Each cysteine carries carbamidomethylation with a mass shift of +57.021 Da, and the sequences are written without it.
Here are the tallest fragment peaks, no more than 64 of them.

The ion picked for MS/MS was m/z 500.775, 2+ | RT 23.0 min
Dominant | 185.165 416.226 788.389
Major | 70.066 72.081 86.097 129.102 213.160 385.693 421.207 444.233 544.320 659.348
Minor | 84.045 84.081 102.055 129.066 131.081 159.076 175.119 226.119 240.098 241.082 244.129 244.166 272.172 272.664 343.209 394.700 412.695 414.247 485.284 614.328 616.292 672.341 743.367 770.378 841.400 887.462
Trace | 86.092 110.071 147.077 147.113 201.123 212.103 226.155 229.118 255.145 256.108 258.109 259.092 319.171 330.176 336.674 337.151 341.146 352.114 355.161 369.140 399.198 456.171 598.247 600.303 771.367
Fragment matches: 175.119 (y1 +R), 319.171 (y3 +GS), 416.226 (y4 +P), 544.320 (y5 +K), 272.664 (y5++), 659.348 (y6 +D), 330.176 (y6++), 788.389 (y7 +E), 394.700 (y7++), 887.462 (y8 +V), 444.233 (y8++), 213.160 (b2 +LV), 399.198 (y4-NH3), 770.378 (y7-H2O), 771.367 (y7-NH3), 385.693 (y7-H2O++), 185.165 (a2), 201.123 (int VE-CO), 226.155 (int KP), 229.118 (int VE), 244.129 (int DK), 70.066 (imm. P), 72.081 (imm. V), 84.045 (imm. E-H2O), 84.081 (imm. K-NH3), 86.097 (imm. L/I), 102.055 (imm. E)
Leading candidate: LVEDKPGSR
Reliability: 99%
Chemical formula: C42H73N13O15
Explained intensity: 65%
Source protein: Serine/arginine-rich splicing factor 4 (Srsf4, Q8VE97)
Taxon: Mus musculus
Likely also present: EQEEAAAPR, 2+, precursor 500.74. Ions: 258.109 (b2), 272.172 (y2), 343.209 (y3), 414.247 (y4), 485.284 (y5), 614.328 (y6), 743.367 (y7)

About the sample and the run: Taxonomy: Mus musculus. The study asks how Anks3 mediates cilia-dependent polycystin signaling in the kidney. Anks3 was immunoprecipitated from primary kidney cell cultures of an inducible Pkd1 conditional mouse line, with (Pkd1 knockout) or without (wild type) in vitro doxycycline induction, three mice each. The Anks3 interactors and phosphorylation changes were compared by label-free proteomics. Peptides were produced with trypsin as the protease. These spectra were measured on Q Exactive Plus.